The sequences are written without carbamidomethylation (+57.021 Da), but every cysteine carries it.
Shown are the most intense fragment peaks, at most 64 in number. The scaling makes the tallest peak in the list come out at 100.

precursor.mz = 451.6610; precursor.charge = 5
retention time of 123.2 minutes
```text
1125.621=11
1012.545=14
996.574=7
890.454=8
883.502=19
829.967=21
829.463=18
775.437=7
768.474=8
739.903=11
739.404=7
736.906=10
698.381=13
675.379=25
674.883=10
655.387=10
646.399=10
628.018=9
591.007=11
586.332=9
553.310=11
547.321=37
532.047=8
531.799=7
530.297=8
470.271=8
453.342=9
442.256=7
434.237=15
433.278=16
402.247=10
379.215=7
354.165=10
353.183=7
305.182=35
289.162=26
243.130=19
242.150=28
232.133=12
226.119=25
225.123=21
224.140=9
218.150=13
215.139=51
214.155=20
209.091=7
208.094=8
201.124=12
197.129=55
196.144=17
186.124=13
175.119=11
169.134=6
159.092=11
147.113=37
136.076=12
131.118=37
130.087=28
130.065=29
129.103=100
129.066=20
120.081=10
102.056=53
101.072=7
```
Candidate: LQIEIGKLRAELDEVNKSAK - 99%
Mods: none | Elemental formula: C98H172N28O32 | Calculated mass: 2253.2692 Da | Error: -0.3 ppm | From protein: Lamin-B2 (LMNB2, Q03252) | Position in protein: 117-136
Fragment assignments: immonium Q 101.072, immonium E 102.056, y1-H2O 129.103, y1-NH3 130.087, y1 147.113, y2-NH3 201.124, a2 214.155, y2 218.150, b2-H2O 224.140, b2-NH3 225.123, b2 242.150, y3 305.182, y7-H2O++ 379.215, y4 433.278, internal-LRAE 470.271, y5-NH3 530.297, y5 547.321, y15+++ 553.310, y16+++ 591.007, y13++ 736.906, y7 775.437, y15++ 829.463, y15++ isotope 829.967, y8 890.454

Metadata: Source species: Homo sapiens. The sample: material: peripheral blood mononuclear cells; treatment: inflammatory stimulation plus dexamethasone; extract: nuclear proteins; method: Q Exactive LC-MS/MS. Digestion enzyme: trypsin. The method of fragmentation was HCD.